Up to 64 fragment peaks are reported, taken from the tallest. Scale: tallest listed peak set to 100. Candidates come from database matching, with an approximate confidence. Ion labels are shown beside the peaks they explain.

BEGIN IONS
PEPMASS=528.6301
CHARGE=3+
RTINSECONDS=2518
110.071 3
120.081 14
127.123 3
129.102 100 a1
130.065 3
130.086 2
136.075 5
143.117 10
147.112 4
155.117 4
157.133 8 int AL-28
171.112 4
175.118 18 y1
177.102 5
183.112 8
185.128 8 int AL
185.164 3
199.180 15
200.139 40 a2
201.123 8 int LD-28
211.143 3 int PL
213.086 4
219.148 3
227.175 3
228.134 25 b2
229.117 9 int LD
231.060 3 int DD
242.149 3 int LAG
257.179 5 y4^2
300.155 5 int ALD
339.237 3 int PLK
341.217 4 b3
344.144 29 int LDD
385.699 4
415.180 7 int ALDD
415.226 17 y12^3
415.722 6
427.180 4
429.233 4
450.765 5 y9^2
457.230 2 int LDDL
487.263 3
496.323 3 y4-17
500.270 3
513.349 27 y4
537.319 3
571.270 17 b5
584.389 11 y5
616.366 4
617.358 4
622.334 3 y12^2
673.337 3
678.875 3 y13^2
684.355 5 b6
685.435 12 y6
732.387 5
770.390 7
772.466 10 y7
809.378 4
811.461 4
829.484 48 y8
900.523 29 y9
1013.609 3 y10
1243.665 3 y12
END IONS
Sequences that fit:
* [Carbamidomethyl]-VALDDLAGSTAPLKR (prob. 0.75)
* something else (prob. 0.25)
Neutral mass: 1582.868 Da

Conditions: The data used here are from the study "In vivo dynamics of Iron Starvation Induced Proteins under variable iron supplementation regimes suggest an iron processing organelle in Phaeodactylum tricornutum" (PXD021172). The sample is from Phaeodactylum tricornutum. The sample: material: cells. Digest: trypsin. Recorded on Q Exactive Plus.